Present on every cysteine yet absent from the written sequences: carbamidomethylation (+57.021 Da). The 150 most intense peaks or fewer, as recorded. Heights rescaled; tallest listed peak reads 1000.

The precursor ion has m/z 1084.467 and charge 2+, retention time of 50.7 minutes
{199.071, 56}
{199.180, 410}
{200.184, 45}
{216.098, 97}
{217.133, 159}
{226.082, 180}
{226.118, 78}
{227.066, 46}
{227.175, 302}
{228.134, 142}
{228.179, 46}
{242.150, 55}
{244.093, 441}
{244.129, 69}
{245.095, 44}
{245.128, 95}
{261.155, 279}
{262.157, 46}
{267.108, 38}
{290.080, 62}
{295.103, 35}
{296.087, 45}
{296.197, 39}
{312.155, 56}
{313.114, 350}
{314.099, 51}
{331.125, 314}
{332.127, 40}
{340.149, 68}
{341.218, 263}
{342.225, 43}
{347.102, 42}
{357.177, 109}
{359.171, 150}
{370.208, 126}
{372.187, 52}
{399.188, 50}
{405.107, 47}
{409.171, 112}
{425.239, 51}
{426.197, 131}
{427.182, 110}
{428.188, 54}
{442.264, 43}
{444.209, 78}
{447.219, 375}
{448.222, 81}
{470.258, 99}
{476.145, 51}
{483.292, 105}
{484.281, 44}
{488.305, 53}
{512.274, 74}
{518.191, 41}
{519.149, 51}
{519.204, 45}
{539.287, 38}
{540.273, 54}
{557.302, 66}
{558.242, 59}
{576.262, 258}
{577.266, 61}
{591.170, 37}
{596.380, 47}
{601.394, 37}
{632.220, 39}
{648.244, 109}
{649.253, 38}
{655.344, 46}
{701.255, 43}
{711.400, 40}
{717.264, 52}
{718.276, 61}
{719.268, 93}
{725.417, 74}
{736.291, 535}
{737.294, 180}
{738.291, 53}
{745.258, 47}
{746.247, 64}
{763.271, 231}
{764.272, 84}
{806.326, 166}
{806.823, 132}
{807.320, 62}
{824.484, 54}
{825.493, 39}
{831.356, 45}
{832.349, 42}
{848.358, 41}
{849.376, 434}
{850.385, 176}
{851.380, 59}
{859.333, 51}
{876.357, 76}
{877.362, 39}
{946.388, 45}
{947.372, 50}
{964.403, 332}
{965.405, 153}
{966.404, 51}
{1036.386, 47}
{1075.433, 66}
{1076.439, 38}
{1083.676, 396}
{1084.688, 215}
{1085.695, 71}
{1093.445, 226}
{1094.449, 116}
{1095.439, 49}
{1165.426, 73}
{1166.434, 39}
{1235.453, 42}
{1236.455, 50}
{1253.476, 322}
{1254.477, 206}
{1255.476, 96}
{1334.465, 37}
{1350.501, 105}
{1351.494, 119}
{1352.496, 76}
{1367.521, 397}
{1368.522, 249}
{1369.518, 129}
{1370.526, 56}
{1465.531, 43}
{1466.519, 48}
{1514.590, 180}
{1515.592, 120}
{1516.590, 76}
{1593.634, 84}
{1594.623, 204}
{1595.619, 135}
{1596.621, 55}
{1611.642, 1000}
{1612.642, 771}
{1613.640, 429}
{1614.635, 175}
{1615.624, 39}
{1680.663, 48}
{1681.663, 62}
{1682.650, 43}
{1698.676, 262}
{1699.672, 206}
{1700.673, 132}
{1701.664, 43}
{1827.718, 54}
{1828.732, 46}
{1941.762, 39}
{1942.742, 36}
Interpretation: LLNESPFNCEDLCEGENK (0.99)
Chemical formula: C89H138N24O35S2
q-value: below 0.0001
Protein match: Uncharacterized protein (JEQ12_019975, A0A6P3TAY9)
Residues: 640-657
Order taken from the database: G15-E16, N17-K18
Labelled peaks: a2 at 199.180; a2 M+1 at 200.184; internal NE-CO at 216.098; internal PF-CO at 217.133; internal NE-H2O at 226.082; b2 at 227.175; internal LN at 228.134; b2 M+1 at 228.179; internal NE at 244.093; y2-NH3 at 244.129; internal NE M+1 at 245.095; internal PF at 245.128; y2 at 261.155; y2 M+1 at 262.157; internal CE at 290.080; internal NES-H2O at 313.114; internal NES at 331.125; internal NES M+1 at 332.127; b3 at 341.218; b3 M+1 at 342.225; internal CEG at 347.102; internal LNE at 357.177; internal PFN at 359.171; y3-H2O at 372.187; internal CED at 405.107; a4 at 442.264; internal LNES at 444.209; y4 at 447.219; y4 M+1 at 448.222; b4 at 470.258; internal CEGE at 476.145; internal CEDL at 518.191; internal NCED at 519.149; internal PFNC at 519.204; b5-H2O at 539.287; y5 at 576.262; y5 M+1 at 577.266; internal PFNCE at 648.244; internal PFNCE M+1 at 649.253; y6-H2O at 718.276; y6-NH3 at 719.268; y6 at 736.291; y6 M+1 at 737.294; y6 M+2 at 738.291; internal PFNCED at 763.271; internal PFNCED M+1 at 764.272; y13++ at 806.326; y13++ M+1 at 806.823; y13++ M+2 at 807.320; y7 at 849.376; y7 M+1 at 850.385; y8-H2O at 946.388; y8-NH3 at 947.372; y8 at 964.403; y8 M+1 at 965.405; y8 M+2 at 966.404; y9-H2O at 1075.433; y9-H2O M+1 at 1076.439; y9 at 1093.445; y9 M+1 at 1094.449; y10-NH3 at 1236.455; y10 at 1253.476; y10 M+1 at 1254.477; y10 M+2 at 1255.476; y11-NH3 at 1350.501; y11-NH3 M+1 at 1351.494; y11-NH3 M+2 at 1352.496; y11 at 1367.521; y11 M+1 at 1368.522; y11 M+2 at 1369.518; y11 M+3 at 1370.526; y12 at 1514.590; y12 M+1 at 1515.592; y12 M+2 at 1516.590; y13-H2O at 1593.634; y13-NH3 at 1594.623; y13-NH3 M+1 at 1595.619; y13-NH3 M+2 at 1596.621; y13 at 1611.642; y13 M+1 at 1612.642; y13 M+2 at 1613.640; y13 M+3 at 1614.635; y14-H2O at 1680.663; y14-H2O M+1 at 1681.663; y14 at 1698.676; y14 M+1 at 1699.672; y14 M+2 at 1700.673; y14 M+3 at 1701.664; y15 at 1827.718; y15 M+1 at 1828.732; y16 at 1941.762

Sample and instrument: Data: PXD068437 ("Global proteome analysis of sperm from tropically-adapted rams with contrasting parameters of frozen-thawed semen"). The origin of the sample is Ovis aries. Experimental condition: strain: hair sheep. Digestion: trypsin. Acquired on Q Exactive Plus.